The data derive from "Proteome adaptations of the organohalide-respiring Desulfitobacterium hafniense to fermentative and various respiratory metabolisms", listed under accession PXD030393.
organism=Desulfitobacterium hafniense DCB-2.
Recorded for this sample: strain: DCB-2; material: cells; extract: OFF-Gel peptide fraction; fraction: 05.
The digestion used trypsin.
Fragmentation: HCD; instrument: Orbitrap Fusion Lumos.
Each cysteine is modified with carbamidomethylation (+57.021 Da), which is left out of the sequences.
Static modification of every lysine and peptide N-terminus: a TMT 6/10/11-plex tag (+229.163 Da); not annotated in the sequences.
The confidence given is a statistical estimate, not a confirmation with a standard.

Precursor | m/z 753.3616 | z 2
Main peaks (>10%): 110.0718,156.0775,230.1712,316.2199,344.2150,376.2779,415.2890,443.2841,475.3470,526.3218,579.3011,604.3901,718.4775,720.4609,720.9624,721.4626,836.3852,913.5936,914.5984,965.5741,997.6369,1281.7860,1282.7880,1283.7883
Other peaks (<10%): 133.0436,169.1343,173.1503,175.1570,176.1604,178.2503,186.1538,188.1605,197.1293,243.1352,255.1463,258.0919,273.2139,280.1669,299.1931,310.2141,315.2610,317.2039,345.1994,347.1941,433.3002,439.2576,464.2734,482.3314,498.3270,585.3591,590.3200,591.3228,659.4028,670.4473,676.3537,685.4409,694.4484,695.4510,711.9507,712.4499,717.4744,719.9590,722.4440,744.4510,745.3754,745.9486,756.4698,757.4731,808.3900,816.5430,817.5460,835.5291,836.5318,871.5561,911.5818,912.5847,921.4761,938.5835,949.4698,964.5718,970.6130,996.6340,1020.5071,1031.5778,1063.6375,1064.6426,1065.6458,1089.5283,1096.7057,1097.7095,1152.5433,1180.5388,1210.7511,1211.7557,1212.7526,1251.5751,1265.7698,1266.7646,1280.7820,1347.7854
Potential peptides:
1) SFDPCLACAVH: probable
Chemical formula: C62[13C]4H101N16[15N]O19S2 | Calculated mass: 1504.7006 Da | Error: +5.4 ppm | Intensity explained: 17% | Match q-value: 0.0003 | Protein: Nickel-dependent hydrogenase large subunit (Dhaf_3270, B8G2D8) | Location: 495-505 | Species: Desulfitobacterium hafniense | Observed mass: 1504.709 Da | Order taken from the database: none
Ion assignments: 156.0775 (y1); 255.1463 (y2); 317.2039 (b1); 464.2734 (b2); 579.3011 (b3); 676.3537 (b4); 836.3852 (b5); 949.4698 (b6); 1020.5071 (b7); 1180.5388 (b8); 1251.5751 (b9); 808.3900 (a5); 921.4761 (a6); 1152.5433 (a8); 110.0718 (imm H); 133.0436 (imm C(cam)); 230.1712 (whole tag)